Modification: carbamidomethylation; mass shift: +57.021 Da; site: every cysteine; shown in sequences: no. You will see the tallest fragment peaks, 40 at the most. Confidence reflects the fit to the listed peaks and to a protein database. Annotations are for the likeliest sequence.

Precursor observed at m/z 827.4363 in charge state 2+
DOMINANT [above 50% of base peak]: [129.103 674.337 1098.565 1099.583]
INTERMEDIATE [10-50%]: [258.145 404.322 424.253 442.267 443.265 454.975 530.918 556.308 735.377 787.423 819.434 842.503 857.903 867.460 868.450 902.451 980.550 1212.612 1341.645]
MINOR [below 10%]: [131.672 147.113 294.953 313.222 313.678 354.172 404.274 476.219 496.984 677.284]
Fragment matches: 147.113 is y1; 674.337 is y6; 787.423 is y7; 902.451 is y8; 1098.565 is y10; 1212.612 is y11; 1341.645 is y12; 735.377 is y13^2+; 313.222 is b3; 442.267 is b4; 556.308 is b5; 867.460 is b8; 980.550 is b9; 129.103 is y1-H2O; 258.145 is y2-H2O; 424.253 is b4-H2O
Shortlist: {"ALKENPVDLPATEQ[Deamidated]K": "99%"}
Chemical formula: C72H120N18O26
Theoretical neutral mass: 1652.8621 Da
Matched intensity: 71%
From protein: TERF1-interacting nuclear factor 2 (TINF2, Q9BSI4)
Organism: Homo sapiens
Measured neutral mass: 1652.858 Da

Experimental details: The sample was obtained from Homo sapiens. Proteins were digested with trypsin. The data were collected using HCD fragmentation.